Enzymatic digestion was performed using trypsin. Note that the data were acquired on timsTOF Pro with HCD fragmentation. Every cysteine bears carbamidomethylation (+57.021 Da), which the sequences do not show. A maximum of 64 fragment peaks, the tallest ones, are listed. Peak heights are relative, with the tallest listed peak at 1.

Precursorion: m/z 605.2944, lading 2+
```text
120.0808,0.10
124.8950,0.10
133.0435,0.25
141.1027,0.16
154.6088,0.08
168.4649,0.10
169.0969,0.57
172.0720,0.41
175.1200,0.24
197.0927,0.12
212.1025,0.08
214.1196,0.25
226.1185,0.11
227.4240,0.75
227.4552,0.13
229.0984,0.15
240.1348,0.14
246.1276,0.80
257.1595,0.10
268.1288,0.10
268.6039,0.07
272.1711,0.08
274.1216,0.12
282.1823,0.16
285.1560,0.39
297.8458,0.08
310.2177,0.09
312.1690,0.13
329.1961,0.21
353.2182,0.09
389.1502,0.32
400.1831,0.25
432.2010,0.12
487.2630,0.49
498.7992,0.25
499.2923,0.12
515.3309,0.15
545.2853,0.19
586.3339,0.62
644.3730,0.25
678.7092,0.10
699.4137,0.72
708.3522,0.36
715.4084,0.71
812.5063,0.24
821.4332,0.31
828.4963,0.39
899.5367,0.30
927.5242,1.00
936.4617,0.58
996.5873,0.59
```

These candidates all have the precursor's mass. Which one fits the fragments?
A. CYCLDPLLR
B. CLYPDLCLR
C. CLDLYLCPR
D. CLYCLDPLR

C
b and y ions matched: 1 for A, 3 for B, 9 for C and 3 for D.

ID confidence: confident
Matched peaks: 133.0435 (a1), 175.1200 (y1), 246.1276 (a2), 272.1711 (y2), 274.1216 (b2), 389.1502 (b3), 432.2010 (y3), 545.2853 (y4), 708.3522 (y5), 821.4332 (y6), 936.4617 (y7)